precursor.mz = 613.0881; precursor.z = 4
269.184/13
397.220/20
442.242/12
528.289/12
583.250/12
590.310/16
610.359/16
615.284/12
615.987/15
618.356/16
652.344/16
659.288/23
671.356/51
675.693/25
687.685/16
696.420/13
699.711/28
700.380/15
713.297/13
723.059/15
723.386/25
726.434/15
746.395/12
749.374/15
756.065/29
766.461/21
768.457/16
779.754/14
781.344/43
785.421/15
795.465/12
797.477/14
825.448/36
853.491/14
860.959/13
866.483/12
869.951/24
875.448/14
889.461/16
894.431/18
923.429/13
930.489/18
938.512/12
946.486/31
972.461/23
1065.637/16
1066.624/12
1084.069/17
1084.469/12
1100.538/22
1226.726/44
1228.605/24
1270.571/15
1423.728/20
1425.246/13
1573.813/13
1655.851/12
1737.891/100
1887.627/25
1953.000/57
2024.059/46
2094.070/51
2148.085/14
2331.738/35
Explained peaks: 1737.891 -> y15, 1953.000 -> y17, 671.356 -> y11++, 2024.059 -> y18, 1228.605 -> y10, 972.461 -> y8, 1100.538 -> y9, 785.421 -> y13++, 2148.085 -> y20-H2O, 860.959 -> y15-NH3++
Best match: IAVAAASKPAVEIKQEGDTFYIK - 90%
Modifications: none
Molecular formula: C112H181N27O34
Monoisotopic mass: 2448.3264 Da
Intensity explained: 26%
Cleavages seen: 8 of 22
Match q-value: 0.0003
Source protein: Cellular retinoic acid-binding protein 2 (CRABP2, P29373)
Position in protein: 32-54
Taxon: Homo sapiens

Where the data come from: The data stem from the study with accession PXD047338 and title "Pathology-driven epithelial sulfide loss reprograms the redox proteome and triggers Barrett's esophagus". Species of origin: Homo sapiens. Conditions of this sample: material: esophageal biopsy. The proteins underwent trypsin digestion. Mass spectrometer: timsTOF Pro 2.